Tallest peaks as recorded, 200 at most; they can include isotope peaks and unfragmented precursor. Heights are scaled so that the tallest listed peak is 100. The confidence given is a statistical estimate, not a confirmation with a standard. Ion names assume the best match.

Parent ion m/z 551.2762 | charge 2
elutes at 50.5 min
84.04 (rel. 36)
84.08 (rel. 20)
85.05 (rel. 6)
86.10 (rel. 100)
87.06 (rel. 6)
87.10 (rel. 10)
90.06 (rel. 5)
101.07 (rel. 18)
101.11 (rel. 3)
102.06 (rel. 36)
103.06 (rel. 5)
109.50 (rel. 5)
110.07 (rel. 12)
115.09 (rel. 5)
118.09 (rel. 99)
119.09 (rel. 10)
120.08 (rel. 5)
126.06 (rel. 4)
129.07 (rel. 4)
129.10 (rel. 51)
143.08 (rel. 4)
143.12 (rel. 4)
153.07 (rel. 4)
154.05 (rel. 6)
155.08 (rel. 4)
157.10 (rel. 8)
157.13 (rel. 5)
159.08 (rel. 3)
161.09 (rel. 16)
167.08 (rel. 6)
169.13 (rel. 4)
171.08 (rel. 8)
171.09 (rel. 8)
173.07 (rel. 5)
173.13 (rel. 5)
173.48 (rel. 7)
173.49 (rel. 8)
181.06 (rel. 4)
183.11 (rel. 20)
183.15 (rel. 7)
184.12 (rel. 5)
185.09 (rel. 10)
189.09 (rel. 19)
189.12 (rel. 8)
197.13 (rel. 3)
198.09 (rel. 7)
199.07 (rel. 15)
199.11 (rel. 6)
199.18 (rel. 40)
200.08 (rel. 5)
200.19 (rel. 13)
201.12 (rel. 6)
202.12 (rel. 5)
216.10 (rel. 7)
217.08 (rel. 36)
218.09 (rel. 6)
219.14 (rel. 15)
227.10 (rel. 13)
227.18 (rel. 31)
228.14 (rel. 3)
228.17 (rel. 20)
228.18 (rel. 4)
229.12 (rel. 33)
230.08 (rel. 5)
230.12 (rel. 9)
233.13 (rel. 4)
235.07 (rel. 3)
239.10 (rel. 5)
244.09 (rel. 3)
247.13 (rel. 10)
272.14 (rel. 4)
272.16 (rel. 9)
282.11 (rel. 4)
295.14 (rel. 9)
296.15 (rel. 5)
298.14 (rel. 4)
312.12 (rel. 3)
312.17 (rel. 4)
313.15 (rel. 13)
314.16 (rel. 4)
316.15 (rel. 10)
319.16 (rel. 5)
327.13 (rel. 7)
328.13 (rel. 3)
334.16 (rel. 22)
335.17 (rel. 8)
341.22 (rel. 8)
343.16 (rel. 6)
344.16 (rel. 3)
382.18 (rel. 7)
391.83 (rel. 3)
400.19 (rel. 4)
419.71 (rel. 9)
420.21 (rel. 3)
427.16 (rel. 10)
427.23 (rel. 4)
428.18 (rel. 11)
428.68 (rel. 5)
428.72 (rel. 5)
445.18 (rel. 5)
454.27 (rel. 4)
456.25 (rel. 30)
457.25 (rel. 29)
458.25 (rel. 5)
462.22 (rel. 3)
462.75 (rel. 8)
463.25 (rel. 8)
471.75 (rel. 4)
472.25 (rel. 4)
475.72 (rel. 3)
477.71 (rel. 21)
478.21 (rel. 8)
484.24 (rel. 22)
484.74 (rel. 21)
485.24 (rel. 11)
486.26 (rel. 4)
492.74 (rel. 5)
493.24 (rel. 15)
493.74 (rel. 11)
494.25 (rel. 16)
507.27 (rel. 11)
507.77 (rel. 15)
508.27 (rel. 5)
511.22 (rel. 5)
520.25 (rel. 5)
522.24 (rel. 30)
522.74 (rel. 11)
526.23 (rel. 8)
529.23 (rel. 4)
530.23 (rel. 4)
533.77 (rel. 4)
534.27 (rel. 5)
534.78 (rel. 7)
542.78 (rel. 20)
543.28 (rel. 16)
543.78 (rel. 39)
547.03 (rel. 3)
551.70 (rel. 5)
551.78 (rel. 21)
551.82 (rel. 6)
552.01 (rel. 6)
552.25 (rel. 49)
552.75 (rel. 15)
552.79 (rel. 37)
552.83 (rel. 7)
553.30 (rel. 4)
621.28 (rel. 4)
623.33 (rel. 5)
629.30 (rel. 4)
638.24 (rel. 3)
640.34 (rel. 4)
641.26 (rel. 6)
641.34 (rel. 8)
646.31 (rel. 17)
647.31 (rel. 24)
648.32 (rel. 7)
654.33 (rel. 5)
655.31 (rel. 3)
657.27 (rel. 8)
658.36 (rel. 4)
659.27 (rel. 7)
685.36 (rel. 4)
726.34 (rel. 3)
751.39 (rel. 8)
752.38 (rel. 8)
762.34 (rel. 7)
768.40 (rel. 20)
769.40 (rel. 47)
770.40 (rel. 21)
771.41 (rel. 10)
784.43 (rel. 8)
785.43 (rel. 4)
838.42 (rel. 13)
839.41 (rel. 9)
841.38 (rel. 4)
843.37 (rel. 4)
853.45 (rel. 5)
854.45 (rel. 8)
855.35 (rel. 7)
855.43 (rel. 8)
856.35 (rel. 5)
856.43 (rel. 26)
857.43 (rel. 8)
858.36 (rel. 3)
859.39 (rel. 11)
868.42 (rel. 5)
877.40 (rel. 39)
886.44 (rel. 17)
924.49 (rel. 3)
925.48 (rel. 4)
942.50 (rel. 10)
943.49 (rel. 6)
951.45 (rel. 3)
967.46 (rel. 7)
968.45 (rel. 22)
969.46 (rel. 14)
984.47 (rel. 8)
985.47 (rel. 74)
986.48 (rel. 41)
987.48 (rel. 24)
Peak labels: 84.04 imm(E-H2O), 85.05 imm(E-H2O) isotope, 86.10 imm(L/I), 87.06 imm(N), 87.10 imm(L/I) isotope, 101.07 imm(Q), 102.06 imm(E), 103.06 imm(E) isotope, 118.09 y1, 119.09 y1 isotope, 199.18 a2, 200.19 a2 isotope, 227.18 b2, 228.18 b2 isotope, 229.12 y2-H2O, 230.12 y2-H2O isotope, 247.13 y2, 295.14 PSQ-H2O internal, 313.15 PSQ internal, 314.16 PSQ internal isotope, 316.15 y3-H2O, 327.13 NDP internal, 328.13 NDP internal isotope, 334.16 y3, 335.17 y3 isotope, 341.22 b3, 343.16 LND internal, 400.19 PSQS internal, 428.18 DPSQ internal, 456.25 b4, 462.22 y4, 529.23 PSQSE internal, 553.30 b5, 640.34 b6, 646.31 y6, 768.40 b7, 855.43 b8, 984.47 b9
Possible peptides: {"ILNDPSQSEV": 0.99}
Mods: none
Molecular formula: C46H76N12O19
Explained intensity: 29%
Bond coverage: 8 of 9
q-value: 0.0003

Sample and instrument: The sample derives from Homo sapiens. The sample: run type: fraction series; strain: SK-N-MC expressing HLA-A*02:01; material: cells; health: Ewing sarcoma; treatment: interferon gamma; dose: 100 IU/mL; time: 24 h; extract: HLA class I peptides (bb7.2 immunoprecipitation); fraction: 2. Digestion enzyme: none used. Note that the data were acquired on Orbitrap Fusion with HCD fragmentation.